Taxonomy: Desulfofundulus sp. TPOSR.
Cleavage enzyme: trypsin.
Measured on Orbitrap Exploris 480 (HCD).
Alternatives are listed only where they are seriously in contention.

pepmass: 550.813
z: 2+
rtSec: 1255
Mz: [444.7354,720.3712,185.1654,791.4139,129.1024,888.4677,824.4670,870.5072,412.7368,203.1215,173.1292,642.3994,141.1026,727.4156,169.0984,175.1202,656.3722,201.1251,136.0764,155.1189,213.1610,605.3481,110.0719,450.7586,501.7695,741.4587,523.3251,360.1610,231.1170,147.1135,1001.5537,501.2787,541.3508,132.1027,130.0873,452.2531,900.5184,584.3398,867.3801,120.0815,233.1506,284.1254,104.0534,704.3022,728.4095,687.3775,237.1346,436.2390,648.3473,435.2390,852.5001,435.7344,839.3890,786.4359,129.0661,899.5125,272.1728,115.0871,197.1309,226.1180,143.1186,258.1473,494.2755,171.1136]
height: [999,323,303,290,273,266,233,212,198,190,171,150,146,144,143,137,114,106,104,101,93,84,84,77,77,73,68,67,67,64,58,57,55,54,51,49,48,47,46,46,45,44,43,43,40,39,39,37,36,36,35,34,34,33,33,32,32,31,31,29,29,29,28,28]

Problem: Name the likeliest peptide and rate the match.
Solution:
1. LVPADGM(ox)IIR 99%

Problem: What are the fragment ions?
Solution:
* 104.0534 = imm(M)
* 175.1202 = y1
* 185.1654 = a2
* 213.1610 = b2
* 284.1254 = int PAD
* 412.7368 = y8-CH4SO^2
* 435.7344 = y8-H2O^2
* 436.2390 = y8-H2O^2+i
* 444.7354 = y8^2
* 494.2755 = y9^2
* 541.3508 = y5-CH4SO
* 605.3481 = y5
* 720.3712 = y6
* 727.4156 = y7-CH4SO
* 791.4139 = y7
* 824.4670 = y8-CH4SO
* 888.4677 = y8

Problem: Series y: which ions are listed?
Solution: y1, y5, y6, y7, y8 and y9.

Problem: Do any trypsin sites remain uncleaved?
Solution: Count: 0.

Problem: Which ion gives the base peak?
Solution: The annotation at m/z 444.7354 is y8^2, which stands for the last 8 residues (PADGMIIR), charge 2+.

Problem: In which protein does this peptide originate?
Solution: Tyrosine--tRNA ligase (tyrS, A0A1M6F513, Desulfofundulus thermosubterraneus), residues 386 to 395.